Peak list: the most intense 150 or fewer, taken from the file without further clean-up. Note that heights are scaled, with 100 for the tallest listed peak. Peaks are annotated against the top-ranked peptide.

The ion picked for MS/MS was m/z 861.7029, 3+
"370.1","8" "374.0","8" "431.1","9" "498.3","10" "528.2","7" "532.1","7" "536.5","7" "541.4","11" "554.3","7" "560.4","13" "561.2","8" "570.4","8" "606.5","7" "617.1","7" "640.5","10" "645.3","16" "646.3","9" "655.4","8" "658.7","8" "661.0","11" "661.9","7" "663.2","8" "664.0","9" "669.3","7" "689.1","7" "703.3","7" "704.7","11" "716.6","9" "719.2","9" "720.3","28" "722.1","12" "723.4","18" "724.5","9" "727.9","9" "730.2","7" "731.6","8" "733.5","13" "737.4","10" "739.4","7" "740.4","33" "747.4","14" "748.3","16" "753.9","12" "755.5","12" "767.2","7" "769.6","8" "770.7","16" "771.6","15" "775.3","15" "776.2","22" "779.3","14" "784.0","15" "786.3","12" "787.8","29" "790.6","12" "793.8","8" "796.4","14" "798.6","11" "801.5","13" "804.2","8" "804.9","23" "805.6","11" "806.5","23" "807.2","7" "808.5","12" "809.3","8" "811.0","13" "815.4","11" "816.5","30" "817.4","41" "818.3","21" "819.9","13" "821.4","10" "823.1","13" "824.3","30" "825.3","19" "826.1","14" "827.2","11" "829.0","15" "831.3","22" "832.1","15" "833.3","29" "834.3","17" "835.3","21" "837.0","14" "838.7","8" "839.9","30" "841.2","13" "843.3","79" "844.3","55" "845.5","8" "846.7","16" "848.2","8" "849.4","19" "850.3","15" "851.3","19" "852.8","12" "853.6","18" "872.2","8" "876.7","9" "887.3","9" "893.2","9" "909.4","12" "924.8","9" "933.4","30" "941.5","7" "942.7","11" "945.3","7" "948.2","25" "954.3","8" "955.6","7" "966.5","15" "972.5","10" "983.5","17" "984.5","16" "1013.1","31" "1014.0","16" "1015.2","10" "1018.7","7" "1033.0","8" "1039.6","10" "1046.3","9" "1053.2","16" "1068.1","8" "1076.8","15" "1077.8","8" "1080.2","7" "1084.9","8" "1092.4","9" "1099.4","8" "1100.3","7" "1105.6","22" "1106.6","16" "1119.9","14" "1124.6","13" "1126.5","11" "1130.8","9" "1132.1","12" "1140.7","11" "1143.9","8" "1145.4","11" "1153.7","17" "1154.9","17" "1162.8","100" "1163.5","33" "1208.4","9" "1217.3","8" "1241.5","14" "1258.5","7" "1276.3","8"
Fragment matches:
mz,ion
560.4,y(4)+
720.3,y(5)+ +C[+57.0215]
835.3,y(6)+ +D
727.9,y(12)++
796.4,y(13)++ +H
1013.1,y(16)++ +C[+57.0215]IC[+57.0215]
1105.6,y(18)++ +GQ
1162.8,y(19)++ +N
374.0,b(3)+ +C[+57.0215]VN
431.1,b(4)+ +G
719.2,b(6)+ +QC[+57.0215]
1258.5,b(10)+
811.0,b(14)++
703.3,y(5)-NH3+
817.4,y(6)-H2O+
818.3,y(6)-H2O+ M+1
Proposed peptide: C[+57.0215]VNGQC[+57.0215]IC[+57.0215]HEGFTGKDC[+57.0215]KEQR
ID confidence: secure
Modifications: carbamidomethylation on C1, carbamidomethylation on C6, carbamidomethylation on C8 and carbamidomethylation on C17; Formula: C102H163N35O36S4; Monoisotopic mass: 2582.0883 Da; Error: -0.5 ppm; Cleavages seen: 12 of 20; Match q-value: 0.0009; From protein: Tenascin (Tnc, Q80YX1); Protein positions: 542-562; Order not shown by the fragments: C1-V2, I7-C8, G11-G14, K18-R21

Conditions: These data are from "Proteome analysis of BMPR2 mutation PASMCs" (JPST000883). Organism of origin: Mus musculus. Experimental condition: material: pulmonary artery smooth muscle cells; treatment: hypoxia. enzyme=trypsin. The instrument in this experiment was Orbitrap Fusion ETD. MS2 resolution: low (0.5 m/z tolerance).